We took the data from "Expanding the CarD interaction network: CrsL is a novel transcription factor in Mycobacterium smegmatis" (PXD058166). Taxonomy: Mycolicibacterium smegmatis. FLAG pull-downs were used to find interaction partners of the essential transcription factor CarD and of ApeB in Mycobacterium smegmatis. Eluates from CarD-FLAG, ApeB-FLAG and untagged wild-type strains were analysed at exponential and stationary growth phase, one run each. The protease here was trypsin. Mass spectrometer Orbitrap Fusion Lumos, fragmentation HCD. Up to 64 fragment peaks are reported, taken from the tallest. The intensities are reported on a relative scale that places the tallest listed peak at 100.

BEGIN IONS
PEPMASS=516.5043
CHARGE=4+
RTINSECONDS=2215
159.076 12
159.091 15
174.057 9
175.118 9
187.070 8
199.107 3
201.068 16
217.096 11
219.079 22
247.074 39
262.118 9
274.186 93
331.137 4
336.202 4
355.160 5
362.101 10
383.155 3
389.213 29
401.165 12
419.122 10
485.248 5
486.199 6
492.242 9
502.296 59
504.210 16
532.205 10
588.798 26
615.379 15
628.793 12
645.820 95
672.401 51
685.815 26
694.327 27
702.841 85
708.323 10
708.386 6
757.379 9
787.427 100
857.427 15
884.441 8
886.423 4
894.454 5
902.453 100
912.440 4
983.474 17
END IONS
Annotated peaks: 757.38 y7; 886.42 y8; 983.47 y9; 492.24 y9(2+); 187.07 b2; 159.08 a2; 159.09 imm. W
What it could be: {"GEVVHPQFWPESLDHTGK": "90%"}
PTMs: none; Elemental formula: C94H135N25O28; Theoretical neutral mass: 2061.9908 Da; Explained intensity: 7%; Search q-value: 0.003; From protein: Flavin-binding monooxygenase (MSMEI_1992, I7FI54); Species: Mycolicibacterium smegmatis; Stretches of unproven order: G1-E2, V3-W9, S12-K18